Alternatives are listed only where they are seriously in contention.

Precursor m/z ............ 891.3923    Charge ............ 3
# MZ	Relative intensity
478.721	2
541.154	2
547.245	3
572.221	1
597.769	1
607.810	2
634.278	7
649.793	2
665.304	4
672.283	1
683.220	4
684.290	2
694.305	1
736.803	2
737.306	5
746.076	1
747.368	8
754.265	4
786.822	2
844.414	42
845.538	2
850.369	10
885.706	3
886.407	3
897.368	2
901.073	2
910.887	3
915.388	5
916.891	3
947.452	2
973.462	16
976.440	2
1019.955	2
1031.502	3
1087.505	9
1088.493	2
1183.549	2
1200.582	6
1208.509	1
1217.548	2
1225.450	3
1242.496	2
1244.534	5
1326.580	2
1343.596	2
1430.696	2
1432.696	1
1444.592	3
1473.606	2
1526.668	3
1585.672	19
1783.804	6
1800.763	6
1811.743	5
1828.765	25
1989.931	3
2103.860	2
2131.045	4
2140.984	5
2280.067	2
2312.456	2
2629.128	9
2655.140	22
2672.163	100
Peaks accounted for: 478.721 = y(8)-NH3++; 541.154 = b(4); 547.245 = y(4); 572.221 = b(10)++; 634.278 = y(5); 672.283 = b(12)++; 736.803 = b(13)++; 747.368 = y(6); 754.265 = b(7); 844.414 = y(7); 850.369 = b(15)++; 885.706 = precursor-NH3+++; 973.462 = y(8); 1019.955 = b(18)++; 1087.505 = y(9); 1183.549 = y(10)-NH3; 1200.582 = y(10); 1242.496 = b(11); 1430.696 = y(12); 1585.672 = b(14); 1800.763 = a(16); 1811.743 = b(16)-NH3; 1828.765 = b(16); 1989.931 = y(17); 2672.163 = precursor
Ranking:
1. YDDM(+15.99)AAAM(+15.99)KNVTELNEPLSNEER | 99%
Precursor mass error: -7.1 ppm | Matched intensity: 68% | Cleavages seen: 13 of 22 | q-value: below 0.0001 | Observed mass: 2671.155 Da

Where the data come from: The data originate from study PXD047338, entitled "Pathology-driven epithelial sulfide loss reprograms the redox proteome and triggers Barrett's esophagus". The sample originates from Homo sapiens. Recorded for this sample: material: esophageal biopsy. Peptides were produced with trypsin as the protease. Instrument: timsTOF Pro 2.